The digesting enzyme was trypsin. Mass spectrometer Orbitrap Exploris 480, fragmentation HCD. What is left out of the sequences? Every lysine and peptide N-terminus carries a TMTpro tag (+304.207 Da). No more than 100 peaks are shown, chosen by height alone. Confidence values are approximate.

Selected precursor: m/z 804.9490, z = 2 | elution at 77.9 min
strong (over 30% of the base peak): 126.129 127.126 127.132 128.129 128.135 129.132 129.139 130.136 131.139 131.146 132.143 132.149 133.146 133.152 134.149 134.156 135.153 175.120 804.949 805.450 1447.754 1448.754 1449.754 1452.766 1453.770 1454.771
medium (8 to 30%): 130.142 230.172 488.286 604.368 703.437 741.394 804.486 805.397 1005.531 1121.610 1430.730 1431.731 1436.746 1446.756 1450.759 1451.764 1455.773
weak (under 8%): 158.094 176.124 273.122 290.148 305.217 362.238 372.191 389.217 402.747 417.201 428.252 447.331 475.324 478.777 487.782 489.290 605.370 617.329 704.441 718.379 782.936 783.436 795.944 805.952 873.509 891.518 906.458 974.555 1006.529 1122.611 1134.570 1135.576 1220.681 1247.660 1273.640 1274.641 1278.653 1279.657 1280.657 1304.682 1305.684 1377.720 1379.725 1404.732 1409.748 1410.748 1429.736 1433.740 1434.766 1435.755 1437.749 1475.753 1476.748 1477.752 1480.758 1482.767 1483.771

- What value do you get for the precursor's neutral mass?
  In daltons, 1607.883, from (m/z − 1.00728) × 2.

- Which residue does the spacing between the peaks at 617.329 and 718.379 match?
  Here the gap is 101.050, a match for threonine (T) with its residue mass of 101.048.

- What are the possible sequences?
  GLEVTSTEVVDR (prob. 99%)

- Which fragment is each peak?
  tag reporter at 126.13, tag reporter at 127.13, tag reporter at 127.13, tag reporter at 128.13, tag reporter at 128.14, tag reporter at 129.13, tag reporter at 129.14, tag reporter at 130.14, tag reporter at 130.14, tag reporter at 131.14, tag reporter at 131.15, tag reporter at 132.14, tag reporter at 132.15, tag reporter at 133.15, tag reporter at 133.15, tag reporter at 134.15, tag reporter at 134.16, tag reporter at 135.15, y_1-NH3 at 158.09, y_1 at 175.12, y_1 iso1 at 176.12, y_2-NH3 at 273.12, y_2 at 290.15, tag ion at 305.22, b_1 at 362.24, y_3-NH3 at 372.19, y_3 at 389.22, int(EVTS) at 417.20, a_2 at 447.33, b_2 at 475.32, y_4 at 488.29, y_4 iso1 at 489.29, b_3 at 604.37, b_3 iso1 at 605.37, y_5 at 617.33, b_4 at 703.44, b_4 iso1 at 704.44, y_6 at 718.38, p-H2O²⁺ at 795.94, p²⁺ at 804.95, p²⁺ iso1 at 805.45, p²⁺ iso2 at 805.95, b_6-H2O at 873.51, b_6 at 891.52, y_8 at 906.46, b_7-H2O at 974.56, y_9 at 1005.53, y_9 iso1 at 1006.53, b_8 at 1121.61, b_8 iso1 at 1122.61, y_10 at 1134.57, y_10 iso1 at 1135.58, b_9 at 1220.68, y_11 at 1247.66, b_11 at 1434.77

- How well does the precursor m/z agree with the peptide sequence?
  The mass error is +8.9 ppm, as the calculated m/z is 804.9418.

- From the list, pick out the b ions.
  b1, b2, b3, b4, b6, b8, b9 and b11.

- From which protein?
  Rho guanine nucleotide exchange factor 40 (Arhgef40, Q3UPH7), residues 1037 to 1048.